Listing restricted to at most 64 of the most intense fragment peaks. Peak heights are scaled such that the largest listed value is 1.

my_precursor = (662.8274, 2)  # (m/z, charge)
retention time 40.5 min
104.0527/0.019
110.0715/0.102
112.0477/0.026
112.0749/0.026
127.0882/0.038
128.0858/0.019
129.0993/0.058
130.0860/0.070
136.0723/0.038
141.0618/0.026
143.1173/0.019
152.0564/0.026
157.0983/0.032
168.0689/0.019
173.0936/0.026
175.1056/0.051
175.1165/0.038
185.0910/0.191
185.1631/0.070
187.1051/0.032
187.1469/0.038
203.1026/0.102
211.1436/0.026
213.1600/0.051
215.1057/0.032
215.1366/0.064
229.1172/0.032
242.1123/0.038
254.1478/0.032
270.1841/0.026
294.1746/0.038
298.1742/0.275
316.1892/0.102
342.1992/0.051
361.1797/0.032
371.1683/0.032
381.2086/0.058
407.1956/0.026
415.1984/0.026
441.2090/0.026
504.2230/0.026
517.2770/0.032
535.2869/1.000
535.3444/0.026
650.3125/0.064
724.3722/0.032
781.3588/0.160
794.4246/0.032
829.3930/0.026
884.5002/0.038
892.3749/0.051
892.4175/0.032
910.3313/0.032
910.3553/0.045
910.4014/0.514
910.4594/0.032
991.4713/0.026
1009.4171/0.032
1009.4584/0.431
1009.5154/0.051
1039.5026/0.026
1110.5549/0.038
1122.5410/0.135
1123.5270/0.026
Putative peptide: TTLVEMDPGSFK
Estimated confidence: 99%
Intensity explained: 73%
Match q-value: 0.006
Neutral mass: 1323.640 Da
Fragment annotation: immonium M = 104.0527 | y1-NH3 = 130.0860 | a2 = 175.1056 | b2-H2O = 185.0910 | internal LV-CO = 185.1631 | b2 = 203.1026 | internal LV = 213.1600 | internal TL = 215.1366 | internal VE = 229.1172 | internal PGS = 242.1123 | b3-H2O = 298.1742 | b3 = 316.1892 | internal LVE = 342.1992 | y3 = 381.2086 | y5-H2O = 517.2770 | y5 = 535.2869 | y6 = 650.3125 | y7 = 781.3588 | y8-H2O = 892.3749 | y8 = 910.4014 | y9-H2O = 991.4713 | y9 = 1009.4584 | y10 = 1122.5410

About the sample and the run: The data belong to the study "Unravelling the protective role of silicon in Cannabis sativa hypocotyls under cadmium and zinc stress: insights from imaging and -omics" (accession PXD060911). The sample material stems from Cannabis sativa. About 50 mg hypocotyl lysed (PreOmics iST), homogenized, sequentially extracted into 3 cell wall protein fractions, Bradford quantified, 50 µg digested (iST); nanoLC (Eksigent NanoLC-425) coupled to TripleTOF 6600+. Conditions of this sample: material: hypocotyl; treatment: cadmium + silicon. Cleaved with trypsin. Acquisition: CID on TripleTOF 6600.